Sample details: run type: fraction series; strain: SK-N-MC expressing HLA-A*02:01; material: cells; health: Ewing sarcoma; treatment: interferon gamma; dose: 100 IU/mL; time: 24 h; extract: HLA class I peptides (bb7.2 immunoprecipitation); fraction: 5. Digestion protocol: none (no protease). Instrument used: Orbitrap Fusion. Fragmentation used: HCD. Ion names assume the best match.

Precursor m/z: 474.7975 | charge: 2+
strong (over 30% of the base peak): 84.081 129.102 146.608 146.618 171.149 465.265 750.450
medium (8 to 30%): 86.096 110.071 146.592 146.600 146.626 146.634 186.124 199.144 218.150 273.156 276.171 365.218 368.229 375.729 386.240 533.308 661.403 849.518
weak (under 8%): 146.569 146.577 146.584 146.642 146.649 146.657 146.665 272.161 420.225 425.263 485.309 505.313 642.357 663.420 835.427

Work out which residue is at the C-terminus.
Alanine, symbol A.

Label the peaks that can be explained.
218.150 is y2 | 365.218 is y3 | 663.420 is y6 | 750.450 is y7 | 375.729 is y7^2+ | 849.518 is y8 | 425.263 is y8^2+ | 199.144 is b2 | 171.149 is a2 | 273.156 is int SGK | 386.240 is int SGKI | 84.081 is immonium K-NH3 | 86.096 is immonium L/I

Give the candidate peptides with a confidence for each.
VVSGKIFKA
Conf.: 99%

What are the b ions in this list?
b2.